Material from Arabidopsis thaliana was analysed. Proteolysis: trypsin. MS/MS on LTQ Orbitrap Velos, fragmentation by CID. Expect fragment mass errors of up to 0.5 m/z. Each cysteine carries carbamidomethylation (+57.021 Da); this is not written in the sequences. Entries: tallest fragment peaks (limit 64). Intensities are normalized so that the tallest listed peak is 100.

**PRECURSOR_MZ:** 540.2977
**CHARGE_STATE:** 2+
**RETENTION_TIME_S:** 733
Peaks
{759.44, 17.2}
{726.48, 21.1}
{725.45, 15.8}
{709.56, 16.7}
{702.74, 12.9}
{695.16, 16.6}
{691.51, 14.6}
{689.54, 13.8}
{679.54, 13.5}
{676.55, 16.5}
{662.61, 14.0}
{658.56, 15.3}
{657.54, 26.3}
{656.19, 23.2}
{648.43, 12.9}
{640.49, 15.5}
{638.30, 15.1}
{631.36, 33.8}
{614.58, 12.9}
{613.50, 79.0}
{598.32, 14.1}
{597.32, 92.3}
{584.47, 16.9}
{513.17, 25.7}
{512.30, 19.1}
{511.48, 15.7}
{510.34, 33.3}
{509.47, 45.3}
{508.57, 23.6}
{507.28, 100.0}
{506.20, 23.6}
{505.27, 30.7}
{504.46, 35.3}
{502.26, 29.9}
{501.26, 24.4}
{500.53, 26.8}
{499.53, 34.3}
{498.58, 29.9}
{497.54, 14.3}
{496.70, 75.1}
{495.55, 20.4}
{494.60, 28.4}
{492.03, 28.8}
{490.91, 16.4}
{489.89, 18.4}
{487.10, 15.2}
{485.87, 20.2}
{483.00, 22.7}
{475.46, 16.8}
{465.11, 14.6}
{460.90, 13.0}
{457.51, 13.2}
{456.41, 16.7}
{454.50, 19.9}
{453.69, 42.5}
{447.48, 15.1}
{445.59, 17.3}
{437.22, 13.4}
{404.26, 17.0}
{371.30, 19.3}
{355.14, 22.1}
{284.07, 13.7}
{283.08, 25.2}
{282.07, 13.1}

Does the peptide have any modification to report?
Modifications to report: none.

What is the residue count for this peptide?
Residue count: 10.

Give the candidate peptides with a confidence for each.
PAGEKPEPVR (confidence 99%)

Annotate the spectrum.
b4: 355.14
y3: 371.30
y5: 597.32
y5+i: 598.32
y6: 725.45

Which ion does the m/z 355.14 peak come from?
The peak at m/z 355.14 belongs to b4, i.e. the first 4 residues (PAGE), charge 1+.